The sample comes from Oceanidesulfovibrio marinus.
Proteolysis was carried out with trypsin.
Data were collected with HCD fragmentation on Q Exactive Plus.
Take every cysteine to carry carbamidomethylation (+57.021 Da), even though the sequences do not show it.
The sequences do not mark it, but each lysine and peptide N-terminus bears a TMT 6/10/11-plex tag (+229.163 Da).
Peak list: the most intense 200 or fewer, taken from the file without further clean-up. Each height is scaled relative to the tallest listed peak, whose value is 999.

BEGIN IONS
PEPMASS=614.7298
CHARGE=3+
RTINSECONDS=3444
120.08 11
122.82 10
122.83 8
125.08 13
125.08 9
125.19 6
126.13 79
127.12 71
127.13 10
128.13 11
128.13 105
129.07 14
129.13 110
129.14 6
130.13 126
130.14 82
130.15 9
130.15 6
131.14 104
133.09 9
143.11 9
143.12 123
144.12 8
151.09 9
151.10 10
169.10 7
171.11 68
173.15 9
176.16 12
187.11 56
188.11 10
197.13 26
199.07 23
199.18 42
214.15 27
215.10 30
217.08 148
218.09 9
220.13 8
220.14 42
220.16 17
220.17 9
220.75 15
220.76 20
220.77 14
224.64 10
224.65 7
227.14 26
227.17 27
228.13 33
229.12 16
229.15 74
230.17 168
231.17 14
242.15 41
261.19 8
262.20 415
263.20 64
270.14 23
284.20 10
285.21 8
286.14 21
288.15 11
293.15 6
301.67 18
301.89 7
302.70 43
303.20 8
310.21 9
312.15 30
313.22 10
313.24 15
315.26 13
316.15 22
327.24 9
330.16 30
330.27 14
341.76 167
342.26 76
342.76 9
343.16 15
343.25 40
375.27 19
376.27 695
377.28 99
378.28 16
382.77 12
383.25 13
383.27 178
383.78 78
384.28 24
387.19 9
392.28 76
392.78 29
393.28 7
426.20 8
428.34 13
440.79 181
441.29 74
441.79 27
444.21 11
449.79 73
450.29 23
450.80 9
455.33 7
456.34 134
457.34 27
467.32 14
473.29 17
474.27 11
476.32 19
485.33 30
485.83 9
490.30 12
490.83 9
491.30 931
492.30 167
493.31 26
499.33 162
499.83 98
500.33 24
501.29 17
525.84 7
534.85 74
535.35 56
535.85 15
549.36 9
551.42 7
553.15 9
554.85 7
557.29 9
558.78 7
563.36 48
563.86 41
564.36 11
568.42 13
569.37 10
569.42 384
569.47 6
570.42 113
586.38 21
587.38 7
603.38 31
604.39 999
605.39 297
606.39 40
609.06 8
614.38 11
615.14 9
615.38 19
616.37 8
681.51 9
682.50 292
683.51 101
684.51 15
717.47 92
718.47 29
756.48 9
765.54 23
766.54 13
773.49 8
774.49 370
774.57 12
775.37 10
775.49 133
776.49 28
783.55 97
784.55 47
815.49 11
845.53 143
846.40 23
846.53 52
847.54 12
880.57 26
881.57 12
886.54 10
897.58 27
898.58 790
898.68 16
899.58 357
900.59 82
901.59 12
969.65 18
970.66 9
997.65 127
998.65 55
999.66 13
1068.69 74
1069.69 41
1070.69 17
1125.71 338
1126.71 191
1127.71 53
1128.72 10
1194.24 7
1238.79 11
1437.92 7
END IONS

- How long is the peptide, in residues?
  13 residues.

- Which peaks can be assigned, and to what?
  {"126.13": "reporter ion", "127.12": "reporter ion", "127.13": "reporter ion", "128.13": "reporter ion", "128.13": "reporter ion", "129.07": "internal-AG", "129.13": "reporter ion", "129.14": "reporter ion", "130.13": "reporter ion", "130.14": "reporter ion", "130.15": "reporter ion", "130.15": "reporter ion", "131.14": "reporter ion", "143.12": "internal-VA-28", "144.12": "internal-VA-28 13C", "171.11": "internal-VA", "187.11": "internal-DV-28", "188.11": "internal-DV-28 13C", "199.07": "internal-TD-18", "199.18": "internal-IL-28", "215.10": "internal-DV", "217.08": "internal-TD", "218.09": "internal-TD 13C", "227.17": "internal-IL", "228.13": "internal-VAG", "229.12": "internal-LD", "230.17": "whole tag", "231.17": "whole tag 13C", "242.15": "internal-AGI", "284.20": "internal-GIL", "286.14": "internal-DVA", "302.70": "y3^2+", "303.20": "y3^2+ 13C", "312.15": "internal-LTD-18", "315.26": "a1", "316.15": "internal-TDV", "330.16": "internal-LTD", "343.16": "internal-DVAG", "343.25": "b1", "376.27": "y1", "377.28": "y1 13C", "378.28": "y1 13C2", "387.19": "internal-TDVA", "428.34": "a2", "456.34": "b2", "457.34": "b2 13C", "473.29": "y2-18", "474.27": "y2-17", "491.30": "y2", "492.30": "y2 13C", "493.31": "y2 13C2", "569.42": "b3", "570.42": "b3 13C", "586.38": "y3-18", "587.38": "y3-18 13C", "604.39": "y3", "605.39": "y3 13C", "606.39": "y3 13C2", "682.50": "b4", "683.51": "b4 13C", "684.51": "b4 13C2", "717.47": "y4", "718.47": "y4 13C", "756.48": "y5-18", "765.54": "b5-18", "766.54": "b5-18 13C", "774.49": "y5", "775.49": "y5 13C", "776.49": "y5 13C2", "783.55": "b5", "784.55": "b5 13C", "845.53": "y6", "846.53": "y6 13C", "847.54": "y6 13C2", "880.57": "b6-18", "881.57": "b6-18 13C", "898.58": "b6", "899.58": "b6 13C", "900.59": "b6 13C2", "901.59": "b6 13C3", "969.65": "a7", "970.66": "a7 13C", "997.65": "b7", "998.65": "b7 13C", "999.66": "b7 13C2", "1068.69": "b8", "1069.69": "b8 13C", "1070.69": "b8 13C2", "1125.71": "b9", "1126.71": "b9 13C", "1127.71": "b9 13C2", "1238.79": "b10"}

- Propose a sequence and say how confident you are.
  #1 LILLTDVAGILDK (confident, 99%)